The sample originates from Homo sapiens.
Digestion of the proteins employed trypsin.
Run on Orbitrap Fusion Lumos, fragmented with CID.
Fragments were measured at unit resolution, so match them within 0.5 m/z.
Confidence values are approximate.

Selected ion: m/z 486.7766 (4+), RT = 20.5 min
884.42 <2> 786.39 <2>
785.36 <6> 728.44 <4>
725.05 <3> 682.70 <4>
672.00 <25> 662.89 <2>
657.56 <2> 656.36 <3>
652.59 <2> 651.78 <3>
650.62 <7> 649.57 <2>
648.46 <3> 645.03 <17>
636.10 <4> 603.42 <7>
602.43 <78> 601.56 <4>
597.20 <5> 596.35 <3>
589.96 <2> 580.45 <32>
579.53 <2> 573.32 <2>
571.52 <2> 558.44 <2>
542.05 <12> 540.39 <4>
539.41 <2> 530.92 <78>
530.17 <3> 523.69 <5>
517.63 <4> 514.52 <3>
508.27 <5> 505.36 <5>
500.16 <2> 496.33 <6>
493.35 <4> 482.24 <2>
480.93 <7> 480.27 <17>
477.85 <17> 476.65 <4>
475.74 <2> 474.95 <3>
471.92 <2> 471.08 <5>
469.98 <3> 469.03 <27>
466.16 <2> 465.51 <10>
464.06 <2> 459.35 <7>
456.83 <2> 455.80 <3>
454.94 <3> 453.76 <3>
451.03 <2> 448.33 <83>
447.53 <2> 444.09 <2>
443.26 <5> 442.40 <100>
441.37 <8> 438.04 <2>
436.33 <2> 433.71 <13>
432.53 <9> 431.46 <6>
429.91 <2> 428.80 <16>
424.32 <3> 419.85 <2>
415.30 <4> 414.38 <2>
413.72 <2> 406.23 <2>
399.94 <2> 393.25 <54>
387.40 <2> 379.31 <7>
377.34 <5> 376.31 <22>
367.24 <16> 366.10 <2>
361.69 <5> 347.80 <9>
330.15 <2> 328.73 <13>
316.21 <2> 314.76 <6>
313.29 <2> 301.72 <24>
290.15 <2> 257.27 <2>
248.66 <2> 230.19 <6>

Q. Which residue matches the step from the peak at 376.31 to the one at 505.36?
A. Subtraction gives 129.05, which matches the residue mass of glutamate (E) (129.04).

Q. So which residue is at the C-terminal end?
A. Lysine, symbol K.

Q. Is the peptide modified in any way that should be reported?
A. Yes: a TMT 6/10/11-plex tag on the N-terminus, carbamidomethylation on C3, a TMT 6/10/11-plex tag on K7 and a TMT 6/10/11-plex tag on K10.

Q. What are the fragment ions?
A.
301.72	y3(2+)
328.73	b3(2+)
367.24	b1
376.31	y1
377.34	y1 M+1
393.25	b4(2+)
433.71	b5-18(2+)
442.40	b5(2+) or b7-18(3+)
448.33	b7(3+)
480.27	y4(2+)
496.33	b2
505.36	y2
530.92	y5(2+)
580.45	y6(2+)
602.43	y3
603.42	y3 M+1
645.03	y7(2+)
656.36	b3
672.00	b7(2+)
785.36	b4
786.39	b4 M+1
884.42	b5

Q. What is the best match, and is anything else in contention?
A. [TMT6plex]-HEC[Carbamidomethyl]EVTK[TMT6plex]PEK[TMT6plex]
How sure: very strong, 99%
Also possible: nothing close

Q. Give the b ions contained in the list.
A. b1, b2, b3, b4, b5 and b7.

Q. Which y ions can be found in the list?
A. y1, y2, y3, y4, y5, y6 and y7.